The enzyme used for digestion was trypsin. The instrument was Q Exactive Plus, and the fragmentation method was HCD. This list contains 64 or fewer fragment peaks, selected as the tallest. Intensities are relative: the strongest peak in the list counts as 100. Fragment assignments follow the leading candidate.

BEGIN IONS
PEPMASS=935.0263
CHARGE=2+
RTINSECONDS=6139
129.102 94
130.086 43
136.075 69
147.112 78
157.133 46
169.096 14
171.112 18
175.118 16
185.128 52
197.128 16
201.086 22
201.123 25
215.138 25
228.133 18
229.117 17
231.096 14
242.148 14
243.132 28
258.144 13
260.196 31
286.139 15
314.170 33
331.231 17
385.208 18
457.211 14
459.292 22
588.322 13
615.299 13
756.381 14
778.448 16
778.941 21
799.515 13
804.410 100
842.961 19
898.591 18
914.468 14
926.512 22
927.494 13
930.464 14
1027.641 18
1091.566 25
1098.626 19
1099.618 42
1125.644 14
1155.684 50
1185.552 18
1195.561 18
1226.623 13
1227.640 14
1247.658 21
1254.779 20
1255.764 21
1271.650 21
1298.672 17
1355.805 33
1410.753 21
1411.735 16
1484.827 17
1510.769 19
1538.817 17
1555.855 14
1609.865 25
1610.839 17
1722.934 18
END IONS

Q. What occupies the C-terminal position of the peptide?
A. It is lysine (K).

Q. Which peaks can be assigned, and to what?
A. 129.102 y1-H2O+, 130.086 y1-NH3+, 147.112 y1+, 157.133 a2+, 171.112 internal LG, 185.128 b2+, 201.086 internal EA, 201.123 internal TV, 215.138 internal LE-CO, 228.133 internal VQ, 229.117 internal EV, 231.096 internal ET, 242.148 internal ALG, 243.132 internal LE, 260.196 y2+, 314.170 b3+, 331.231 y3+, 385.208 b4+, 459.292 y5+, 615.299 b6+, 778.448 y15++, 799.515 y8+, 842.961 y16++, 898.591 y9+, 926.512 prec-NH3++, 1027.641 y10+, 1155.684 y11+, 1226.623 b11+, 1355.805 y13+, 1410.753 b13+, 1484.827 y14+, 1538.817 b15+, 1555.855 y15+, 1609.865 b16+, 1722.934 b17+

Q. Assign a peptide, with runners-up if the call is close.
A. ALEAETVQEVRALGAALK (99%)

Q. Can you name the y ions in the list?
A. y1, y2, y3, y5, y8, y9, y10, y11, y13, y14, y15 and y16.

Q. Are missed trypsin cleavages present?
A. No cut occurred after R11, so the count is 1.